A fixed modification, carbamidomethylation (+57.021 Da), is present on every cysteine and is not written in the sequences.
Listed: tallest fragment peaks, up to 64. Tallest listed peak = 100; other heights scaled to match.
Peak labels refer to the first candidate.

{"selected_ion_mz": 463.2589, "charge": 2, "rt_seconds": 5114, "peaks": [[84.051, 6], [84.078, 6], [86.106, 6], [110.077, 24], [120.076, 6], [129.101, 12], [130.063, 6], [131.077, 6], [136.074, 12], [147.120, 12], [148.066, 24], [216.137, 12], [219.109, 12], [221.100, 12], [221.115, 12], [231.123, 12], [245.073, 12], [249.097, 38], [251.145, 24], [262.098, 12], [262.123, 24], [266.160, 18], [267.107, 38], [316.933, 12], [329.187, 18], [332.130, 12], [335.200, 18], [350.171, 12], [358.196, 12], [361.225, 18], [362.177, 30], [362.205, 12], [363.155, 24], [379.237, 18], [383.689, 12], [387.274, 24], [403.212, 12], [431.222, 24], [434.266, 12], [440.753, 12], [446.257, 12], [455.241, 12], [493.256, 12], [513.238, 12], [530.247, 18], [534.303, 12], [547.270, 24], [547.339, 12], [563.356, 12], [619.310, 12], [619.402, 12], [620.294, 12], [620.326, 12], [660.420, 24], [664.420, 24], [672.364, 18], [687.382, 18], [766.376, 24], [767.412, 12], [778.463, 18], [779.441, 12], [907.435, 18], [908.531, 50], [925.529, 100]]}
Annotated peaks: 148.066 is y1 +E | 262.098 is y2 +N | 363.155 is y3 +T | 547.270 is y5 +AL | 266.160 is b2 +KH | 379.237 is b3 +I | 563.356 is b5 +AL | 664.420 is b6 +T | 778.463 is b7 +N | 245.073 is y2-NH3 | 530.247 is y5-NH3 | 361.225 is b3-H2O | 362.205 is b3-NH3 | 84.078 is imm(K-NH3)
Candidate: KHIALTNE - 0.99
Precursor error: +0.4 ppm; Neutral mass: 924.503 Da; Order not fixed by the main ion series: K1-H2, A4-L5

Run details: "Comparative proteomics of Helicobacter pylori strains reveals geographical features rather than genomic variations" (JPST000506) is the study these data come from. Sample details: organism: Helicobacter pylori. The protein sample was treated with trypsin for digestion.